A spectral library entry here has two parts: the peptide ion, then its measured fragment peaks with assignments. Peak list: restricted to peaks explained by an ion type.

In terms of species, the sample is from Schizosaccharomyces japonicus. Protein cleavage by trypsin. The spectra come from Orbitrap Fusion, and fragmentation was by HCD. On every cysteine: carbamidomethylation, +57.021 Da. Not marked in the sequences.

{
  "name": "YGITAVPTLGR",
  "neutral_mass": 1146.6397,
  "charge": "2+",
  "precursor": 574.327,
  "mass_to_charge": [136.075,175.118,215.139,221.092,272.160,334.175,417.211,435.221,488.249,506.262,543.325,587.324,642.394,713.430,814.478,984.582],
  "relInt": [7,4,5,10,4,7,5,4,4,9,100,5,42,41,89,15],
  "label": ["immonium Y","y1","internal IT","b2","internal GIT","b3","b4-H2O","b4","b5-H2O","b5","y5","b6-H2O","y6","y7","y8","y10"]
}
Match confidence: 0.99

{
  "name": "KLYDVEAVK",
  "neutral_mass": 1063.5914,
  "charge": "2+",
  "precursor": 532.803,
  "mass_to_charge": [129.102,130.086,143.118,147.112,171.113,246.182,317.219,524.290,545.329,660.358,748.393,791.426,819.422,823.420,918.492,936.504],
  "relInt": [39,5,8,12,6,10,10,25,15,17,6,6,21,100,12,64],
  "label": ["y1-H2O","y1-NH3","internal AV-CO","y1","internal AV","y2","y3","precursor-NH3(2+)","y5","y6","b6","a7","b7","y7","b8","y8"]
}
Match confidence: 0.99

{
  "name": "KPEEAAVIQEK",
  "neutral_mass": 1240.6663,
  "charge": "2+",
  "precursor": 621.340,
  "mass_to_charge": [129.102,147.113,226.155,258.142,276.157,387.186,404.213,427.183,517.298,557.293,612.334,612.833,687.405,725.388,758.440,838.468,887.488,1016.536,1095.584,1113.584],
  "relInt": [13,10,11,8,17,10,20,10,14,47,50,100,19,33,21,33,25,34,19,67],
  "label": ["y1-H2O","y1","b2","y2-H2O","y2","y3-NH3","y3","internal PEEA","y4","y10(2+)","precursor-H2O(2+)","precursor-NH3(2+)","y6","b7","y7","b8","y8","y9","b10","y10"]
}
Match confidence: 0.99

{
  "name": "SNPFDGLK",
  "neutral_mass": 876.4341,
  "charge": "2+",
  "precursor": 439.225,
  "mass_to_charge": [120.080,129.102,147.112,174.086,185.055,202.081,217.133,245.127,317.218,338.686,360.156,417.175,432.244,530.262,579.313,658.357,676.365],
  "relInt": [3,2,5,2,11,17,5,4,14,28,10,8,14,8,27,4,100],
  "label": ["immonium F","y1-H2O","y1","a2","b2-NH3","b2","internal PF-CO","internal PF","y3","y6(2+)","internal PFD","internal PFDG","y4","internal PFDGL","y5","y6-H2O","y6"]
}
Match confidence: 0.99